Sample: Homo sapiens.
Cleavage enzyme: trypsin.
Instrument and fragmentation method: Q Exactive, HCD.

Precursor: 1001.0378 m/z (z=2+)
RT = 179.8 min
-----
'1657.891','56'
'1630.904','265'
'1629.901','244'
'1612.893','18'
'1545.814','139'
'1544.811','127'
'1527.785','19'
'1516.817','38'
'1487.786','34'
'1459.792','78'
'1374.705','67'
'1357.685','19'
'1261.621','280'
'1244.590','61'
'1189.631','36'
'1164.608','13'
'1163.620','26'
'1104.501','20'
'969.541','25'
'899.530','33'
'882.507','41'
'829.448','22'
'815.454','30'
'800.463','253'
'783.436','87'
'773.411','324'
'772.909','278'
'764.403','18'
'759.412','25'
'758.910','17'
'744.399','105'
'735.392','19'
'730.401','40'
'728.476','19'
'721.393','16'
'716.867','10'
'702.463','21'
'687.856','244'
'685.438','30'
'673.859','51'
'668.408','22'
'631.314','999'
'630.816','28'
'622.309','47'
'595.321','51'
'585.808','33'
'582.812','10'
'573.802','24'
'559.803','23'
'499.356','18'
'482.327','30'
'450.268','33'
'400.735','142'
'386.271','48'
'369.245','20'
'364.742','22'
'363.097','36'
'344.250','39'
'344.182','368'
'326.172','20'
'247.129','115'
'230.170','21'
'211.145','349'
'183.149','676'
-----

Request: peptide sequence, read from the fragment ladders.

Precursor neutral mass is 2000.061 Da (m/z 1001.0378, charge state 2+).

Beginning at a proton (1.007), read the b ions from the N-terminus:
b1 386.271: +385.264 = R with the terminal +229.16
b2 499.356: +113.085 = L/I
b3 685.438: +186.082 = W
b4 800.463: +115.025 = D
b5 899.530: +99.067 = V
b 1261.621: +362.091 = an open gap
b 1374.705: +113.084 = L/I
b 1487.786: +113.081 = L/I
b 1544.811: +57.025 = G
b 1657.891: +113.080 = L/I
Gap between the last b ion and the whole peptide (MH+, less water): 325.17 = an open gap

So far the sequence reads (+229.16)-RLWDV<362.091>LLGL<325.17>, with masses in place of the unread parts. Leu and Ile weigh the same, so both are written L.

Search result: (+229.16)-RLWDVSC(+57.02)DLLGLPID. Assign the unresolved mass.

- SC(+57.02)D: calculated 362.090, observed 362.091
- PID: calculated 325.164, observed 325.17
Peptide mass: 2000.060 Da (calculated).

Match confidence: 99%
Annotation: 183.149 [int. LP-CO], 211.145 [int. LP], 230.170 [whole tag], 247.129 [y2], 326.172 [y3-H2O], 344.182 [y3], 363.097 [int. SC(+57.02)D], 386.271 [b1], 482.327 [b2-NH3], 499.356 [b2], 573.802 [b7 2+], 622.309 [b8-H2O 2+], 631.314 [b8 2+], 668.408 [b3-NH3], 685.438 [b3], 687.856 [b9 2+], 735.392 [b10-H2O 2+], 744.399 [b10 2+], 764.403 [b11-NH3 2+], 772.909 [b11 2+], 773.411 [b11 2+ isotope], 783.436 [b4-NH3], 800.463 [b4], 829.448 [b12 2+], 882.507 [b5-NH3], 899.530 [b5], 969.541 [b6-NH3], 1244.590 [b8-NH3], 1261.621 [b8], 1357.685 [b9-NH3], 1374.705 [b9], 1459.792 [a10], 1487.786 [b10], 1516.817 [a11], 1527.785 [b11-NH3], 1544.811 [b11], 1545.814 [b11 isotope], 1629.901 [a12], 1630.904 [a12 isotope], 1657.891 [b12]